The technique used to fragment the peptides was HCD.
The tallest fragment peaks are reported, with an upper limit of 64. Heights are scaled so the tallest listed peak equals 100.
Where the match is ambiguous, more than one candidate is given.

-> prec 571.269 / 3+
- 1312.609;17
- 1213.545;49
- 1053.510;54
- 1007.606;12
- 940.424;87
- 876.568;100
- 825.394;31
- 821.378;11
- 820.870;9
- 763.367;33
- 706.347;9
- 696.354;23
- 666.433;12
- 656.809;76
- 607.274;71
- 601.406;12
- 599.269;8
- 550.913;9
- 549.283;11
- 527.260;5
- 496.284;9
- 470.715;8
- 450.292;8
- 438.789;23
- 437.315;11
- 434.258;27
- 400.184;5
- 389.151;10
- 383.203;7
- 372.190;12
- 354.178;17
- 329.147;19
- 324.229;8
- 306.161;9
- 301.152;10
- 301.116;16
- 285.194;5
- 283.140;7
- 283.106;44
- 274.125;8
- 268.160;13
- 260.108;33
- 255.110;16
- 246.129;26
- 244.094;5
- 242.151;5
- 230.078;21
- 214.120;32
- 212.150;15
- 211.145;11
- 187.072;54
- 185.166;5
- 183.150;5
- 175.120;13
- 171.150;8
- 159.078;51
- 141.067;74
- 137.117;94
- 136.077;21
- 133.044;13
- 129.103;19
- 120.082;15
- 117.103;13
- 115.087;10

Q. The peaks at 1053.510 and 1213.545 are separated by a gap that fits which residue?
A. The gap is 160.035, which matches cysteine (C) with carbamidomethylation, residue mass 160.031.

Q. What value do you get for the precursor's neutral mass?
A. The calculation (m/z − 1.00728) × 3 returns 1710.785 Da.

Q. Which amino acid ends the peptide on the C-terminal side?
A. R (arginine).

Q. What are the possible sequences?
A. ADGGVVC(+57.02)IDEFDKMR [0.99]

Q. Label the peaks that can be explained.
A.
- imm F, 120.082
- imm C(cam), 133.044
- a2, 159.078
- y1, 175.120
- b2, 187.072
- GGV internal, 214.120
- DGG internal, 230.078
- b3, 244.094
- C(+57.02)I-CO internal, 246.129
- VC(+57.02) internal, 260.108
- C(+57.02)I internal, 274.125
- b4-H2O, 283.106
- b4, 301.116
- y2, 306.161
- DGGV internal, 329.147
- a5, 372.190
- C(+57.02)ID internal, 389.151
- b5, 400.184
- y3, 434.258
- y7++, 470.715
- y8++, 527.260
- y4, 549.283
- y9++, 607.274
- y10++, 656.809
- y5, 696.354
- y11++, 706.347
- y13++, 763.367
- y6, 825.394
- y7, 940.424
- y8, 1053.510
- y9, 1213.545
- y10, 1312.609

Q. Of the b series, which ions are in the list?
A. b2, b3, b4 and b5.

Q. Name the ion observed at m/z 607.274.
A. Peak at m/z 607.274, assigned y9++: the last 9 residues (CIDEFDKMR), charge 2+.